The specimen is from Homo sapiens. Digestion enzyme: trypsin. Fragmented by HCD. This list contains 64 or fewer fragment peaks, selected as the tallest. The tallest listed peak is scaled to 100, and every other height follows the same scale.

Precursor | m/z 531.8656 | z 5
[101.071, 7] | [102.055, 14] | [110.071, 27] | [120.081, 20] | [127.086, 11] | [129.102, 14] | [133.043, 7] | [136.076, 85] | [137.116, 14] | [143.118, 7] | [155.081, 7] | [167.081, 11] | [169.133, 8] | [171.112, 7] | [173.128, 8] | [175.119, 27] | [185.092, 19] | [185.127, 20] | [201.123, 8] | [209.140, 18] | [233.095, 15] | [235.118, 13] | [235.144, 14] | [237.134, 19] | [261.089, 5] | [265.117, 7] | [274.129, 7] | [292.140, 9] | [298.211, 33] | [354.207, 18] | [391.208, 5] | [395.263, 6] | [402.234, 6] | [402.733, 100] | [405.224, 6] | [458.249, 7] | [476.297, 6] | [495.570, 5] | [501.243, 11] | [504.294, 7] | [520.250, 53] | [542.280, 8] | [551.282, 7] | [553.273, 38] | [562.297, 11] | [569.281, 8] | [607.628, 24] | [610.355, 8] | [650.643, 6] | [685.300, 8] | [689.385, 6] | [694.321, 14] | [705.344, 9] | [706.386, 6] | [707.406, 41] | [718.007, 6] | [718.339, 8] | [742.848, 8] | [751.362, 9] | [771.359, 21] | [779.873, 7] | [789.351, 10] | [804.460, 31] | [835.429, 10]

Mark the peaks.
y(1)+ at 175.119, y(6)+ at 789.351, y(8)++ at 551.282, y(12)++ at 751.362, y(12)+++ at 501.243, y(13)++ at 779.873, y(13)+++ at 520.250, y(14)+++ at 553.273, y(15)+++ at 607.628, y(16)+++ at 650.643, y(18)+++ at 718.007, b(2)+ at 171.112, b(4)+ at 405.224, b(5)+ at 504.294, b(7)+ at 706.386, b(8)+ at 835.429, y(8)-H2O++ at 542.280, y(11)-NH3++ at 694.321, y(12)-NH3++ at 742.848, a(2)+ at 143.118, a(5)+ at 476.297, internal-GP-CO at 127.086, internal-GP at 155.081, internal-PS-H2O at 167.081, internal-VT-CO at 173.128, internal-PS at 185.092, internal-VT at 201.123, internal-HV-CO at 209.140, internal-PH at 235.118, internal-HV at 237.134, internal-GPH at 292.140, internal-GPHV at 391.208, immonium E at 102.055, immonium H at 110.071, immonium C(cam) at 133.043, immonium Y at 136.076, y(18)+++ isotope at 718.339

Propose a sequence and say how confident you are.
* LGPHVTTEYVGPSSERRPEVC(cam)ER (confident)

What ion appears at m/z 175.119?
The signal at m/z 175.119 corresponds to y(1)+, namely the last residue (R), charge 1+.